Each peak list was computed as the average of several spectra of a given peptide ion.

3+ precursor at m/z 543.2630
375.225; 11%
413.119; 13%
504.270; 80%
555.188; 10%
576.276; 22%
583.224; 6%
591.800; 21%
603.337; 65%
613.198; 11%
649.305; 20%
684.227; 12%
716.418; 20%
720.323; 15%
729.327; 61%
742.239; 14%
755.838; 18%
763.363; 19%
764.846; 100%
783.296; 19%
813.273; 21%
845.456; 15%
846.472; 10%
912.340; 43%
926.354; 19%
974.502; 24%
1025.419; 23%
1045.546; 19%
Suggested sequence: VAC(cam)DHAEELVESIR (prob. 99%)
Elemental formula: C67H110N20O25S | Theoretical neutral mass: 1626.7672 Da | Matched intensity: 79% | Backbone bonds with an ion: 10 of 13
Fragment ions: 764.85: y13++, 504.27: y4, 603.34: y5, 729.33: y12++, 912.34: b8, 974.50: y8, 1025.42: b9, 591.80: y10++, 716.42: y6, 783.30: b7, 1045.55: y9, 755.84: y13-H2O++, 720.32: y12-H2O++, 845.46: y7, 413.12: internal-C(cam)DH, 375.23: y3, 846.47: y7 iso1, 583.22: b5

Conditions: The sample was taken from Zea mays. Acquired with CID fragmentation.